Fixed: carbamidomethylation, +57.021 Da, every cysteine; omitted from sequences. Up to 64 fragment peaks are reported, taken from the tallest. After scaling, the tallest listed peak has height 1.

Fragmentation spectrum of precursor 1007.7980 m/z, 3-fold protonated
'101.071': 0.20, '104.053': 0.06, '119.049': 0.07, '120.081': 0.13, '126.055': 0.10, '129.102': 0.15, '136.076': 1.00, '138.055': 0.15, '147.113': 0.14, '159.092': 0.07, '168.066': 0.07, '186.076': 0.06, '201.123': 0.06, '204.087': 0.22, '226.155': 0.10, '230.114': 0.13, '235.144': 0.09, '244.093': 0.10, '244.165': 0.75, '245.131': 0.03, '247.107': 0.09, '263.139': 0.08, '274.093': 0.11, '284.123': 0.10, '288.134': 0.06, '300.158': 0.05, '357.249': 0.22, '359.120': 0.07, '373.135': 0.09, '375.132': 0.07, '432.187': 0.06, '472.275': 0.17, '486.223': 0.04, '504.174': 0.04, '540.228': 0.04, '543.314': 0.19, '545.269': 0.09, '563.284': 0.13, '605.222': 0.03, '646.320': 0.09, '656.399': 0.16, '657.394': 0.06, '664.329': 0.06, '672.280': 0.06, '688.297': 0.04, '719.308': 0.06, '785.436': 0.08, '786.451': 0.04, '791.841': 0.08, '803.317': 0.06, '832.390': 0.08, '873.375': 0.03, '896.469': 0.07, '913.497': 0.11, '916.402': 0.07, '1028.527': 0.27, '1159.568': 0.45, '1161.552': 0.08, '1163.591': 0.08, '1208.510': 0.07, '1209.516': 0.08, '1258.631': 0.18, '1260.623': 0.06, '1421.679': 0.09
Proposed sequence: LSGTGFTWQDDYTQYVMDQELADLPK
Assignment confidence: 99%
Elemental formula: C135H197N31O46S; Calculated mass: 3020.3750 Da; Precursor error: -0.9 ppm; Intensity explained: 75%; Cleavages seen: 15 of 25; Species: Homo sapiens; Precursor neutral mass: 3020.372 Da
Interpreted peaks:
101.071: imm Q
104.053: imm M
120.081: imm F
129.102: y1-H2O+
136.076: imm Y
147.113: y1+
159.092: imm W
201.123: b2+
226.155: y2-H2O+
230.114: int. TQ
235.144: int. YV-CO
244.093: int. QD
244.165: y2+
263.139: int. YV
288.134: int. TW
300.158: int. LAD
357.249: y3+
359.120: int. QDD
373.135: int. DQE
375.132: int. MDQ
472.275: y4+
486.223: int. DQEL
504.174: int. MDQE
543.314: y5+
545.269: b6-H2O+
563.284: b6+
646.320: b7-H2O+
656.399: y6+
664.329: b7+
785.436: y7+
832.390: b8-H2O+
896.469: y8-NH3+
913.497: y8+
1028.527: y9+
1159.568: y10+
1208.510: b11+
1209.516: b11+ 13C
1258.631: y11+

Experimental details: Sample source (organism): Homo sapiens. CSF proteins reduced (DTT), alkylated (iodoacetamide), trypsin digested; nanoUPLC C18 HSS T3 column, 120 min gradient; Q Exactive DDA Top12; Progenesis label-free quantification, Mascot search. Conditions of this sample: material: cerebrospinal fluid; method: label-free nanoLC-MS/MS, Q Exactive DDA Top12. Ion dissociation was performed by HCD.